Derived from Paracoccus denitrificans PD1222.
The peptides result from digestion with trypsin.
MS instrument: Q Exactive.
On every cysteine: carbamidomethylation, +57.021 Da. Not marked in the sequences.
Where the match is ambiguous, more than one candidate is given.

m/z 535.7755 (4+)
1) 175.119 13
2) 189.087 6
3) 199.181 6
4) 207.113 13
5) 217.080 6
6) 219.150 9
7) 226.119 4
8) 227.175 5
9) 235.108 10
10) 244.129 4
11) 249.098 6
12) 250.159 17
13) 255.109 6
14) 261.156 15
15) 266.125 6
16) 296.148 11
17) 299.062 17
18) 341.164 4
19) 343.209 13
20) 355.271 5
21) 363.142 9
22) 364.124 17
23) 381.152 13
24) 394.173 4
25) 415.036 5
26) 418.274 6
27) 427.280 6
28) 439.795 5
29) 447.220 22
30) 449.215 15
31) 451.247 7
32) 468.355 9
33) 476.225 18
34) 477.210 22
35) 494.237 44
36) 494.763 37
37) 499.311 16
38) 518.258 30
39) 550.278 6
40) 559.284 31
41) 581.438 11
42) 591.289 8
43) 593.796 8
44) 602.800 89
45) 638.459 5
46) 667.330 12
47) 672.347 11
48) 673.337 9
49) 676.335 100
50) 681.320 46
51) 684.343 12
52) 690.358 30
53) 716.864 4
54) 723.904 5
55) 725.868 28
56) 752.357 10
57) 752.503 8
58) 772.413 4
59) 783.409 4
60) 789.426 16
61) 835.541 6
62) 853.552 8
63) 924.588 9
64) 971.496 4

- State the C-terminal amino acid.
  R, arginine.

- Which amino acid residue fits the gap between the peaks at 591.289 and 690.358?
  Subtraction gives 99.069, which matches the residue mass of valine (V) (99.068).

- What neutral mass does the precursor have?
  Computed: 2139.073 Da. Method: (m/z − 1.00728) × 4.

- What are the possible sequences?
  QHDIPVVFSESTVSDRPAR
Probability: 0.99

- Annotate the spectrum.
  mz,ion
175.119,y1
189.087,int ST
207.113,int FS-CO
217.080,int SE
235.108,int FS
249.098,b2-NH3
250.159,y4²⁺
266.125,b2
296.148,b5²⁺
343.209,y3
363.142,b3-H2O
364.124,b3-NH3
381.152,b3
451.247,y8²⁺
476.225,b4-H2O
477.210,b4-NH3
494.237,b4
494.763,y9²⁺
499.311,y4
550.278,y10-H2O²⁺
559.284,y10²⁺
591.289,b5
593.796,y11-H2O²⁺
602.800,y11²⁺
667.330,y12-H2O²⁺
672.347,b6-H2O
673.337,b6-NH3
676.335,y12²⁺
684.343,y6-NH3
690.358,b6
716.864,y13-H2O²⁺
725.868,y13²⁺
783.409,y7-NH3
789.426,b7
971.496,y9-NH3
Likely also present: KLILIGNTAYAGENK, 3+, precursor 535.64. Ions: y2 261.156, b3 355.271, y4 447.220, b4 468.355, y5 518.258, b5 581.438, b6 638.459, y6 681.320, y7 752.357, b7 752.503, b8 853.552, b9 924.588